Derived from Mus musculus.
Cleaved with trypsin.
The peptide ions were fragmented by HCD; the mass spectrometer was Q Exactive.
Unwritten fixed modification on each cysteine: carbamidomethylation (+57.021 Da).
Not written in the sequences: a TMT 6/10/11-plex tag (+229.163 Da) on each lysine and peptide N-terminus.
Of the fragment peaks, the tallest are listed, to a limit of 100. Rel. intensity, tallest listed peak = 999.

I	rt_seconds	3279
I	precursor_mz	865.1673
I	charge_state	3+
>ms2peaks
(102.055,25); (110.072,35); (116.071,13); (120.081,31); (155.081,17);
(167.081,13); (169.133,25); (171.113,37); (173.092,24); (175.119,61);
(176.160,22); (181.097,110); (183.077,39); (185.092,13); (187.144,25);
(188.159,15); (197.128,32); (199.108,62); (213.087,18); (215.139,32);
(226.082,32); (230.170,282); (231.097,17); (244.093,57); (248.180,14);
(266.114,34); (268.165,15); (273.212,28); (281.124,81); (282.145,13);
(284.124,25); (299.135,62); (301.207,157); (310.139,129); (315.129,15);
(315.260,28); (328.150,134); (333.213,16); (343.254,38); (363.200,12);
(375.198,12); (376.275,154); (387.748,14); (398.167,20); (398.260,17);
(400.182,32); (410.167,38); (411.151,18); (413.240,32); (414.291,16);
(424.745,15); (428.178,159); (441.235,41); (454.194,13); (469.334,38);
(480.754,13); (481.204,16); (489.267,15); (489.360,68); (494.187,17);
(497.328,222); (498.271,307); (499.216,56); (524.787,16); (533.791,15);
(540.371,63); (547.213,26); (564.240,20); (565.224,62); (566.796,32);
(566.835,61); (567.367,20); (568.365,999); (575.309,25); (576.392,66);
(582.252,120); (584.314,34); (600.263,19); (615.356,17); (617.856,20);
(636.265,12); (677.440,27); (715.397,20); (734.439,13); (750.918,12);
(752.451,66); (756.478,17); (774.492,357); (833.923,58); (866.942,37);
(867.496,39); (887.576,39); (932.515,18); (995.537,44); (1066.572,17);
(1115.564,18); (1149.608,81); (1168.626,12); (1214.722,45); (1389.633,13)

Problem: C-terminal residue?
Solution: It is lysine (K).

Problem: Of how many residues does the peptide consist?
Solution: The peptide has 21 residues.

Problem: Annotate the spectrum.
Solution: 102.055 = imm(E) | 155.081 = AT-18 internal | 167.081 = PS-18 internal | 169.133 = PV-28 internal | 171.113 = VA internal | 173.092 = AT internal | 181.097 = PT-18 internal | 185.092 = PS internal | 187.144 = TI-28 internal | 197.128 = PV internal | 199.108 = PT internal | 213.087 = TE-18 internal | 215.139 = TI internal | 226.082 = NE-18 internal | 230.170 = tag ion | 231.097 = TE internal | 244.093 = NE internal | 268.165 = PVA internal | 273.212 = a1 | 281.124 = PSN-18 internal | 299.135 = PSN internal | 301.207 = b1 | 310.139 = PTE-18 internal | 315.129 = NEA internal | 328.150 = PTE internal | 376.275 = y1 | 387.748 = y5^2 | 398.260 = b2 | 428.178 = PSNE internal | 441.235 = PTEI internal | 469.334 = a3 | 489.360 = y2 | 497.328 = b3 | 499.216 = PSNEA internal | 540.371 = a4 | 568.365 = b4 | 576.392 = y3 | 600.263 = PSNEAT internal | 677.440 = y4 | 734.439 = b6-18 | 752.451 = b6 | 756.478 = y5-18 | 774.492 = y5 | 887.576 = y6 | 995.537 = b8 | 1066.572 = b9 | 1149.608 = b10-18 | 1214.722 = y9

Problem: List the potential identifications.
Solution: APVAPSNEATIVPTEIPTSLK - secure, 99%